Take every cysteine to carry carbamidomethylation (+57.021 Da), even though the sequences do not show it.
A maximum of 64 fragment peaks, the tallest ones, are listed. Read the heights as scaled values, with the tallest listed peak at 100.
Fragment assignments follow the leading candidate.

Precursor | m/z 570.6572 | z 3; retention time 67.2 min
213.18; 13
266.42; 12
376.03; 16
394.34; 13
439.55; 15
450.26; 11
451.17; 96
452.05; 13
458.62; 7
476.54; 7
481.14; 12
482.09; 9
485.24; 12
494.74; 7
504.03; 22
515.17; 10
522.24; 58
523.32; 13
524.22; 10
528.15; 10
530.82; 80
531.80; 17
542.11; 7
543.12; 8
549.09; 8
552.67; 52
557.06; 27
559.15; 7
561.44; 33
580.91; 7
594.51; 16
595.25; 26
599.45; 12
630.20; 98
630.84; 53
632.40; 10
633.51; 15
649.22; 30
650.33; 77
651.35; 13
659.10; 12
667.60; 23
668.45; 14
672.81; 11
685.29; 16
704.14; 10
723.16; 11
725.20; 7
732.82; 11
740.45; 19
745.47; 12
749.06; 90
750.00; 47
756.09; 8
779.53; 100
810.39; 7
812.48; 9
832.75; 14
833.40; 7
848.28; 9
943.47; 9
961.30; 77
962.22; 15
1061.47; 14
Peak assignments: y3 (394.34) | y4 (451.17) | y5 (522.24) | y6 (650.33) | y9(2+) (439.55) | y13(2+) (667.60) | b2 (213.18) | b3 (376.03) | b6 (704.14) | b7 (833.40) | b9 (961.30) | b9(2+) (481.14) | b10(2+) (530.82) | b12(2+) (630.20) | b14(2+) (723.16) | b15(2+) (779.53) | y10-H2O(2+) (494.74) | y7 or y14(2+) (749.06) | y4 isotope (452.05) | y5 isotope (523.32) | y6 isotope (651.35) | b9 isotope (962.22)
Ranked matches:
* VIYQSLEGAVQAGQLK(+6) - firm, 99%
Intensity explained: 57%
Bonds covered: 11 of 15
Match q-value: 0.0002
Protein match: Plectin (Plec, Q9QXS1)
Residues: 489-504
Taxon: Mus musculus
Measured neutral mass: 1708.950 Da
Residues whose order the peaks leave open: V1-I2, Q4-L6, G8-A9

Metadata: Biological source: Mus musculus. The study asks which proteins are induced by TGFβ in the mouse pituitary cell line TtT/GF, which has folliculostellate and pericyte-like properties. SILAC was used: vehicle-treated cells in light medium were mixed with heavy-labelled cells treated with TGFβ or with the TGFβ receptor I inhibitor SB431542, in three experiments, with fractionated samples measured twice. The sample: strain: TtT/GF; material: cultured cells; silac mix: vehicle (light) and SB431542 TGFβ receptor I inhibitor (heavy); fraction: fraction 10. Digested with trypsin. Instrument for these spectra: LTQ Orbitrap. Fragment tolerance: 0.5 m/z.